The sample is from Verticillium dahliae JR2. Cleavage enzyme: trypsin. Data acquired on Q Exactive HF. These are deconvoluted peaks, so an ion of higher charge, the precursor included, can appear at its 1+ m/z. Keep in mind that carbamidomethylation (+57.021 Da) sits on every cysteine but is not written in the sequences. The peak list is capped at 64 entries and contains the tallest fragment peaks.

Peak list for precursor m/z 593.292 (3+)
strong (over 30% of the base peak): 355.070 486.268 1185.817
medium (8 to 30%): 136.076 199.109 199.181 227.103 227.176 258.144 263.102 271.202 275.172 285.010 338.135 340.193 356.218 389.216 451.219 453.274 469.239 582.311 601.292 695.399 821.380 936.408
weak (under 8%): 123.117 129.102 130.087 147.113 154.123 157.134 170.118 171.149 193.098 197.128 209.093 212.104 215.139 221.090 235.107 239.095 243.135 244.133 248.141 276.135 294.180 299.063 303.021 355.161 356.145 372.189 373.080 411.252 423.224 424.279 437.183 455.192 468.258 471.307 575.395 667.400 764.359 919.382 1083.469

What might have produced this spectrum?
LIEPELFDGYDPNQK (0.99)

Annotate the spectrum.
486.268: y4
601.292: y5
136.076: imm Y
199.181: a2
821.380: y7
227.103: int EP
936.408: y8
469.239: y4-NH3
227.176: b2
582.311: b5
338.135: int EPE-H2O
695.399: b6
356.218: b3
263.102: int FD
389.216: y3
275.172: y2
453.274: b4
199.109: int EP-CO
258.144: y2-NH3
212.104: int PN
209.093: int EP-H2O
1083.469: y9
129.102: y1-H2O
764.359: y6
215.139: int IE-CO
243.135: int IE
130.087: y1-NH3
356.145: int EPE
455.192: int DPNQ
372.189: y3-NH3
147.113: y1
235.107: int FD-CO
667.400: a6
919.382: y8-NH3
468.258: y4-H2O

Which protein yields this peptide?
Fatty acid synthase subunit alpha (BJF96_g3445, A0AA45ANV7), residues 1076 to 1090; the same sequence is also encoded elsewhere (other genes: 1).

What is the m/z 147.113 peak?
At m/z 147.113: y1, corresponding to the last residue (K), charge 1+.